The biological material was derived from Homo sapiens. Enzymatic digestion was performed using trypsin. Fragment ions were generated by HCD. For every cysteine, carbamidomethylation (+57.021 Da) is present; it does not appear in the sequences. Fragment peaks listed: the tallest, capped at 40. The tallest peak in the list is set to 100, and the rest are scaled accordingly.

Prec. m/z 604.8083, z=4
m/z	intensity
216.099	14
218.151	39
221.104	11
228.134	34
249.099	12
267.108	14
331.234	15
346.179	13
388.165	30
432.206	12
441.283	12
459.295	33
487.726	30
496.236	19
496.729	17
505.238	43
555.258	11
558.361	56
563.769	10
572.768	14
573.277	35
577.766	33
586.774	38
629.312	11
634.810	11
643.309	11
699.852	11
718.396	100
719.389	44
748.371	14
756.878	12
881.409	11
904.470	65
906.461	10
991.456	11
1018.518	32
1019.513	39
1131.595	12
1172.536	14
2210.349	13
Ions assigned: {"y2 +AK": 218.15, "y3 +I": 331.23, "y4 +Q": 459.30, "y5 +V": 558.36, "y6 +C": 718.40, "y7 +W": 904.47, "y8 +N": 1018.52, "y9 +L": 1131.60, "b2 +EH": 267.11, "b8": 881.41, "b9++ +Q": 505.24, "b10 +Y": 1172.54, "b10++": 586.77, "b11++ +L": 643.31, "b12++ +L": 699.85, "b13++ +N": 756.88, "y4-H2O": 441.28, "b2-H2O": 249.10, "b8-H2O++": 432.21, "b9-H2O": 991.46, "b9-H2O++": 496.24, "b9-NH3++": 496.73, "b10-H2O++": 577.77, "b13-NH3++": 748.37, "int SQ": 216.10, "int NI": 228.13, "int CVQ": 388.17, "y8 13C": 1019.51}
Match: EHKDNIGSQYLLNWCVQIAK - 0.99
Mass error: +1.5 ppm
Cleavages seen: 12 of 19
Organism: Homo sapiens
Observed mass: 2415.204 Da
Stretches of unproven order: E1-H2, K3-S8, A19-K20